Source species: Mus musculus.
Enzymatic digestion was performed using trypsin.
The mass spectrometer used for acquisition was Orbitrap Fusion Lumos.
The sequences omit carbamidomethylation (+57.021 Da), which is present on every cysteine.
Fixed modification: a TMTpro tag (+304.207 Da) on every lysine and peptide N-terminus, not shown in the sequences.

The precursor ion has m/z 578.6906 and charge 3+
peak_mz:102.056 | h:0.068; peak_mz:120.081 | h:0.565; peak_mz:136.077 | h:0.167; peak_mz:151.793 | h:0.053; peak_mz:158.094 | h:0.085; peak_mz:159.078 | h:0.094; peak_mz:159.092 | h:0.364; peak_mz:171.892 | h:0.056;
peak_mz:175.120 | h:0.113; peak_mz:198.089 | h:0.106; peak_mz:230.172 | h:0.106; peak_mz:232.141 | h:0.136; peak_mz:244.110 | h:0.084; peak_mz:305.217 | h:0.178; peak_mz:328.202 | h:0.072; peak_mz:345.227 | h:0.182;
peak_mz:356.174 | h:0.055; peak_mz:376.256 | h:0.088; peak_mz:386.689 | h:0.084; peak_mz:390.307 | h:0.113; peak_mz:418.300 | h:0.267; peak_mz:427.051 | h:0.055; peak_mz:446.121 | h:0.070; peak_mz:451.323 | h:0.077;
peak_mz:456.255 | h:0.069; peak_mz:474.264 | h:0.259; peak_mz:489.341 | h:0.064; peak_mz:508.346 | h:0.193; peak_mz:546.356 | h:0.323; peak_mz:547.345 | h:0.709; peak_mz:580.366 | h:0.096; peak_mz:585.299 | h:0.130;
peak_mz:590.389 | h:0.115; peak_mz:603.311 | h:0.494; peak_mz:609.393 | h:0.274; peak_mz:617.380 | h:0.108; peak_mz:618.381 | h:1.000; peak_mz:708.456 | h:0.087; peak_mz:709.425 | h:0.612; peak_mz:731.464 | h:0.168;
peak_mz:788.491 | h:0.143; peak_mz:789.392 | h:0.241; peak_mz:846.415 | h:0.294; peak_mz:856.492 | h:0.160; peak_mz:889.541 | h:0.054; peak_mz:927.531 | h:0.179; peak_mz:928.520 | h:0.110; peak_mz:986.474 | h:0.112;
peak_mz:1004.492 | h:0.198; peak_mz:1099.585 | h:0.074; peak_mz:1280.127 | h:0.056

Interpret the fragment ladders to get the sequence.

Precursor m/z = 578.6906, charge = 3+, neutral mass = 1733.050 Da.

Here is the y series, read from the C-terminus and starting from water plus a proton (19.018):
y1 451.323: +432.305 = K(+304.21)
y2 508.346: +57.023 = G
y3 609.393: +101.047 = T
y4 708.456: +99.063 = V
Intact peptide (MH+) less the final y ion: 1025.60 = an unassigned stretch

b series (read from the N-terminus; start 1.007, a proton):
b1 376.256: +375.249 = A with the terminal +304.21
b2 489.341: +113.085 = L/I
b3 546.356: +57.015 = G
b4 709.425: +163.069 = Y
b5 856.492: +147.067 = F
b6 927.531: +71.039 = A

Given the precursor mass, the b ion at 927.531 and the y ion at 708.456 break bonds that are 99.08 apart: V

Peptide matched to the spectrum: ALGYFAVVTGK, computed mass 1733.037 Da. These steps cannot tell L from I.

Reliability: 99%
Fragment assignments:
  709.425 b4
  120.081 Imm-F
  546.356 b3
  609.393 y3
  508.346 y2
  927.531 b6
  305.217 cleaved tag
  136.077 Imm-Y
  856.492 b5
  376.256 b1
  708.456 y4
  451.323 y1
  489.341 b2
Probable co-eluting peptide: LEALGTGWEELGR, 3+, precursor 578.99. Ions: y1 175.120, y2 232.141, y3 345.227, b2 547.345, y5 603.311, b3 618.381, b4 731.464, b5 788.491, y6 789.392, y7 846.415, b6 889.541, y9 1004.492